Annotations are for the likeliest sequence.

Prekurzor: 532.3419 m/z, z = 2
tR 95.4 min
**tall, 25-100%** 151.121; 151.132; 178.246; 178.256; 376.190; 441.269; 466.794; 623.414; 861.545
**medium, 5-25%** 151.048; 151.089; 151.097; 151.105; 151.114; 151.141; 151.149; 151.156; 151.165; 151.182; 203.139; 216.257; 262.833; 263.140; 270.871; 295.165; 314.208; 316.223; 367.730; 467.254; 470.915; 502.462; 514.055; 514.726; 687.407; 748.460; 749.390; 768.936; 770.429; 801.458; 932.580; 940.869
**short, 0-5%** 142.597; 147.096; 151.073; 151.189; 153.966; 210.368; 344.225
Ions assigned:
ion	m/z
y2	203.14
y3	316.22
y6	623.41
b4	441.27
b7	748.46
b8	861.55
b9	932.58
Proposed peptide: VLLDPPLIAL, 0.90
Mods: none; Error: +0.3 ppm; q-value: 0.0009; Species: Homo sapiens; Precursor neutral mass: 1062.669 Da; Stretches of unproven order: V1-D4, P5-L7

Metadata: Origin (species): Homo sapiens. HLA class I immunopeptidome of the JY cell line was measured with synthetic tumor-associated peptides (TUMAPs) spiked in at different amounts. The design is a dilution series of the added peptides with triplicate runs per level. Conditions of this sample: strain: JY cell line. The peptides were analyzed without enzymatic digestion. Ions fragmented via CID.